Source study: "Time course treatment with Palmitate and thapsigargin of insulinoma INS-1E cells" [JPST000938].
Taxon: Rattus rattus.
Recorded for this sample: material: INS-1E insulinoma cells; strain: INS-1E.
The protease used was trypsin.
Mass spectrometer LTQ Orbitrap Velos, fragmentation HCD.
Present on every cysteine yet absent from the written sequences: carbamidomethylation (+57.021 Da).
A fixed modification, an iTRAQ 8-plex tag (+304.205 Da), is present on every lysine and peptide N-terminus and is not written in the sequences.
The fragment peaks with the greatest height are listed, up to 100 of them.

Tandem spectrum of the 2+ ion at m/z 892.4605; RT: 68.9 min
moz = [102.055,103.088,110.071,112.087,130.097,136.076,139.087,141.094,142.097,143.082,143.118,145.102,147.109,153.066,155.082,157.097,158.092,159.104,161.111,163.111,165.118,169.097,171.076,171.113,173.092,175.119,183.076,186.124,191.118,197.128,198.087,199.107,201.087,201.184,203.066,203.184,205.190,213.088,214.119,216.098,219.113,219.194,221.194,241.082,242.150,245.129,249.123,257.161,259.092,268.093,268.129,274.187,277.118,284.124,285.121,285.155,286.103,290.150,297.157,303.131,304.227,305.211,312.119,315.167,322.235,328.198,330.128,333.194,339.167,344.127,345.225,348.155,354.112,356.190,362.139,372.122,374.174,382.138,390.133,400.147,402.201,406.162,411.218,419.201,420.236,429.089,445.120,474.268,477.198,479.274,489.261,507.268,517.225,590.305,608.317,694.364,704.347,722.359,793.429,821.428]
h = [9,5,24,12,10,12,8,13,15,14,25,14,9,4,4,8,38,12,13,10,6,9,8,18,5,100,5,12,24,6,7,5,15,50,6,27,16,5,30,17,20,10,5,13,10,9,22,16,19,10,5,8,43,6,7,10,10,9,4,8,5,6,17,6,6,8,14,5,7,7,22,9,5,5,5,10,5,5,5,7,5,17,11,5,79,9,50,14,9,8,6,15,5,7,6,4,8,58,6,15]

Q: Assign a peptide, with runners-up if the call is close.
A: DSTNVAAAFEEAVR (confidence 0.99)

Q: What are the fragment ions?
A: immonium E = 102.055 | immonium R-NH3 = 112.087 | y1-NH3 = 158.092 | y1 = 175.119 | int AAA = 214.119 | int VAA = 242.150 | y2-NH3 = 257.161 | y2 = 274.187 | int STN-H2O = 285.121 | int NVA = 285.155 | int AAF = 290.150 | int TNV-H2O = 297.157 | int STN = 303.131 | intact tag = 305.211 | int EEA-H2O = 312.119 | int TNV = 315.167 | y3-NH3 = 328.198 | int EEA = 330.128 | y3 = 345.225 | int AFE = 348.155 | int NVAA = 356.190 | y7-H2O^2+ = 402.201 | int FEE = 406.162 | b1 = 420.236 | y4 = 474.268 | int AFEE = 477.198 | a2 = 479.274 | b2-H2O = 489.261 | b2 = 507.268 | b3-H2O = 590.305 | b3 = 608.317 | a4 = 694.364 | b4-H2O = 704.347 | b4 = 722.359 | a5 = 793.429 | b5 = 821.428

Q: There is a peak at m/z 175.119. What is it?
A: m/z 175.119 is labelled y1, which refers to the last residue (R), charge 1+.

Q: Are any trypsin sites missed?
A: None present.

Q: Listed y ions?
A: y1, y2, y3 and y4.